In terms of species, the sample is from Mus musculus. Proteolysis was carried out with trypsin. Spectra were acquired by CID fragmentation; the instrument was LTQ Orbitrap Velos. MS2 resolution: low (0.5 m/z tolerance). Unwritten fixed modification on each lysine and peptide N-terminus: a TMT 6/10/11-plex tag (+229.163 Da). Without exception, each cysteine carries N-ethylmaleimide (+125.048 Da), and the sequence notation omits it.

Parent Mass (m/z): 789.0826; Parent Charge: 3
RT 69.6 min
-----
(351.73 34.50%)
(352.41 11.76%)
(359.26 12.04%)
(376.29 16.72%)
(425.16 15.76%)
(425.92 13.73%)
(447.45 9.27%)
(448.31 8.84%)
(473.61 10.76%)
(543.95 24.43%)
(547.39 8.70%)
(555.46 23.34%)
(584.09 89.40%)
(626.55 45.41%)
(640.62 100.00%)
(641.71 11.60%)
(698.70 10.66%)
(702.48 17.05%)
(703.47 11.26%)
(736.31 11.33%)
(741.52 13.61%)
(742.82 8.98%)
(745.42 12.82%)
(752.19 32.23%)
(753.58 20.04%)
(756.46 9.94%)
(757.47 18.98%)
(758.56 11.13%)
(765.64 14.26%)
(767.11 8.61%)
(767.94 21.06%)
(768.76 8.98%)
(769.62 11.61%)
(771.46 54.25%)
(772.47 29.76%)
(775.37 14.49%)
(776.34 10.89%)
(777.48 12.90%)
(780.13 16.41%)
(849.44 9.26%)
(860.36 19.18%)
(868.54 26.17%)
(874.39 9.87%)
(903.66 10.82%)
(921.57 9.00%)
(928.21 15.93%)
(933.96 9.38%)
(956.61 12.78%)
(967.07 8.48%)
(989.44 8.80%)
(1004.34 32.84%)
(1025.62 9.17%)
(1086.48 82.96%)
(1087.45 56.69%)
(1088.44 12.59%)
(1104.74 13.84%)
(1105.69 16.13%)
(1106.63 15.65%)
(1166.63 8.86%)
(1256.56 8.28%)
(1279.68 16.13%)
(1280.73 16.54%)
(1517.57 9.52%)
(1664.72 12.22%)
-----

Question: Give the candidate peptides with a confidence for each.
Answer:
#1 KDFPYGIPECGTDALR: 99%

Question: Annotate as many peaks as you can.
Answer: 351.73 [b(2)(2+)], 359.26 [y(3)], 425.16 [b(3)(2+)], 543.95 [y(9)(2+)], 555.46 [b(5)(2+)], 584.09 [b(6)(2+)], 640.62 [b(7)(2+)], 702.48 [b(2)], 753.58 [b(9)(2+)], 849.44 [b(3)], 860.36 [y(7)], 989.44 [y(8)], 1004.34 [b(13)(2+)], 1086.48 [y(9)], 1087.45 [y(9) isotope], 1166.63 [b(6)], 1256.56 [y(11)], 1279.68 [b(7)]

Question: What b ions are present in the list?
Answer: b2, b3, b5, b6, b7, b9 and b13.

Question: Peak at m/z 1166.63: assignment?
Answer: The peak at m/z 1166.63 belongs to b(6), i.e. the first 6 residues (KDFPYG), charge 1+.

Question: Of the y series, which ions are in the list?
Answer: y3, y7, y8, y9 and y11.